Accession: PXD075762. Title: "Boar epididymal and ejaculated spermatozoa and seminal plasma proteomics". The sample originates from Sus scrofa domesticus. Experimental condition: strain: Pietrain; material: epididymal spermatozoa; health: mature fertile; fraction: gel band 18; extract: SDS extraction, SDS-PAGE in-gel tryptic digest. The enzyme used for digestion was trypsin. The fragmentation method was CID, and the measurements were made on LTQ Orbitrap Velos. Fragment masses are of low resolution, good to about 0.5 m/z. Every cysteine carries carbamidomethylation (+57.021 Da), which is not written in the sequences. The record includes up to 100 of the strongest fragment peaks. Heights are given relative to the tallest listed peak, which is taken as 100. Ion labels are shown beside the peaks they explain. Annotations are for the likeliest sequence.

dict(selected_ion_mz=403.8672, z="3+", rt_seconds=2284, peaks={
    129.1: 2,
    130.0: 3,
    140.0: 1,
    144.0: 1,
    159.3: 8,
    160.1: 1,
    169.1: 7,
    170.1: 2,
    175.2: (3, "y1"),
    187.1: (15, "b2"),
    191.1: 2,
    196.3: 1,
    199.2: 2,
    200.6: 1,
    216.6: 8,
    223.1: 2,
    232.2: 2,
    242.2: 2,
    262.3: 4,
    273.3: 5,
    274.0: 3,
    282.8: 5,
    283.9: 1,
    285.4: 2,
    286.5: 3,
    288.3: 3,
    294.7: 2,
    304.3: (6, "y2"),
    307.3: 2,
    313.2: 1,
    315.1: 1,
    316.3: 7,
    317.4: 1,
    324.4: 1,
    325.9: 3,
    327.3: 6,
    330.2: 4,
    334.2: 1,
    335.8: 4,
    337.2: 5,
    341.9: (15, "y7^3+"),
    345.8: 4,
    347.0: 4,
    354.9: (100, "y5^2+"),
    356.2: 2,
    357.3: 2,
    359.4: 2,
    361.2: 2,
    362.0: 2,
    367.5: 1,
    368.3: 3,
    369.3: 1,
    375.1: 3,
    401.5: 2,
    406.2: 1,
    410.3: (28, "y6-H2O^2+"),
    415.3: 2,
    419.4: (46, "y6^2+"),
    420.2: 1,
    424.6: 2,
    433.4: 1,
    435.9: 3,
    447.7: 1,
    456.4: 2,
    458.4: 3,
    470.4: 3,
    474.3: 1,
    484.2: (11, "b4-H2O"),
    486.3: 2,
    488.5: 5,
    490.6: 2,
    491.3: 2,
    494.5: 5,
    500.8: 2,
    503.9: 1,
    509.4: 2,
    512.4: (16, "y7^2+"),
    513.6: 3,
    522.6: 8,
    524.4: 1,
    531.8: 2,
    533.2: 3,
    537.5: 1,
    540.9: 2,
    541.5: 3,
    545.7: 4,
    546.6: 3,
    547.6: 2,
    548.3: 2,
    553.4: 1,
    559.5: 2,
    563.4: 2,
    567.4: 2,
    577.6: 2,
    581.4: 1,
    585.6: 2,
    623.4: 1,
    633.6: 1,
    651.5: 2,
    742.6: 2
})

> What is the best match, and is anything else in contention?
EGWEYLKER
Confidence: 99%

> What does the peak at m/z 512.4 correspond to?
m/z 512.4 is assigned as y7^2+, that is, the last 7 residues (WEYLKER), charge 2+.